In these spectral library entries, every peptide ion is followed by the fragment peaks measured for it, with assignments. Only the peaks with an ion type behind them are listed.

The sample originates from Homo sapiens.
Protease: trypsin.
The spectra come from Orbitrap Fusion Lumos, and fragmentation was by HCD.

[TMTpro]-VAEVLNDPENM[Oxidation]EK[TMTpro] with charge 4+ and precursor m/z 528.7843
185.092	29	internal-DP-28
199.107	52	internal-PE-28
201.086	24	internal-AE
213.087	36	internal-DP
227.102	90	internal-PE
228.134	35	internal-LN
230.077	31	internal-ND
262.085	21	internal-NM[Oxidation]
305.214	66	intact tag
332.203	39	y3-64^2+
341.145	80	internal-PEN
342.129	27	internal-DPE
343.161	34	internal-LND
364.202	28	y3^2+
376.288	54	a1
404.283	237	b1
421.224	33	y4^2+
451.320	491	y1
456.172	24	internal-NDPE
475.320	257	b2
488.181	22	internal-PENM[Oxidation]
502.272	93	y6-64^2+
525.266	28	y6-18^2+
525.759	70	y6-17^2+
534.272	228	y6^2+
562.352	69	y2-18
576.368	80	a3
580.362	288	y2
604.362	999	b3
663.400	52	y3-64
675.435	51	a4
685.420	25	b4-18
703.431	587	b4
727.397	69	y3
777.443	58	y4-64
816.515	51	b5
824.415	19	y4-17
841.441	56	y4
906.484	19	y5-64
1045.582	35	b7
Chance of being right: 99%

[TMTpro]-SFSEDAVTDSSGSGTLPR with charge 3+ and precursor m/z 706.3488
175.119	48	y1
189.087	33	internal-SE-28
199.071	46	internal-SE-18
201.123	37	internal-VT
217.082	102	internal-SE
227.066	46	internal-ED-18
245.077	59	internal-ED
255.145	85	y2-17
272.172	230	y2
332.109	92	internal-SED
385.256	66	y3
392.247	69	b1
486.304	37	y4
539.315	257	b2
543.325	137	y5
608.337	89	b3-18
626.347	225	b3
630.357	130	y6
687.378	386	y7
755.389	157	b4
774.410	293	y8
843.431	49	y9-18
861.442	475	y9
870.416	765	b5
913.458	51	a6
941.453	999	b6
958.458	59	y10-18
976.468	408	y10
1012.526	34	a7
1040.521	261	b7
1059.505	117	y11-18
1077.516	748	y11
1141.568	32	b8
1176.583	95	y12
1256.596	32	b9
Chance of being right: 99%

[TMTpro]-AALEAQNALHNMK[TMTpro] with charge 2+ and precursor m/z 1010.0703
305.214	175	intact tag
376.252	451	b1
447.289	381	b2
451.320	502	y1
560.373	386	b3
582.361	319	y2
689.415	500	b4
696.403	704	y3
719.392	173	b11^2+
760.452	323	b5
833.462	999	y4
888.511	362	b6
946.546	337	y5
1001.063	209	prec-18^2+
1001.556	741	prec-17^2+
1017.582	205	y6
1073.590	701	b8
1131.626	286	y7
1186.674	655	b9
1242.657	122	y8-17
1259.686	127	y8
1323.734	344	b10
1330.720	357	y9
1437.775	300	b11
1459.763	261	y10
1568.814	188	b12
1572.847	162	y11
1643.884	287	y12
Chance of being right: 99%

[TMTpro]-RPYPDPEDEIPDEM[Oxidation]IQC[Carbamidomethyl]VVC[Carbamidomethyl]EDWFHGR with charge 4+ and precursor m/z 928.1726
159.091	36	Imm-W
175.119	32	y1
213.087	88	internal-PD
232.111	35	internal-C[Carbamidomethyl]V-28
232.140	121	y2
242.150	29	internal-IQ
260.106	38	internal-C[Carbamidomethyl]V
277.085	38	internal-EM[Oxidation]
342.129	190	internal-DPE
369.199	126	y3
461.316	29	b1
467.259	420	b5^2+
471.173	32	internal-PEDE
489.165	244	internal-PDEM[Oxidation]
516.267	106	y4
553.727	38	y8^2+
584.255	29	internal-PEDEI
602.249	47	internal-PDEM[Oxidation]I
637.821	134	b8^2+
702.344	647	y5
730.308	39	internal-PDEM[Oxidation]IQ
749.879	33	b10-18^2+
758.884	999	b10^2+
788.331	38	y12-17^2+
817.374	98	y6
864.924	247	b12^2+
933.511	254	b5
946.416	103	y7
1002.962	310	b14^2+
1059.505	80	b15^2+
1089.423	25	y8-17
1106.446	420	y8
1123.533	32	b16^2+
1205.514	402	y9
1274.634	40	b8
1304.583	176	y10
1403.675	79	b9
1447.589	32	y11-17
1464.613	286	y11
1488.764	39	a10
1516.759	142	b10
1575.648	71	y12-17
1592.672	122	y12
1705.756	26	y13
Chance of being right: 99%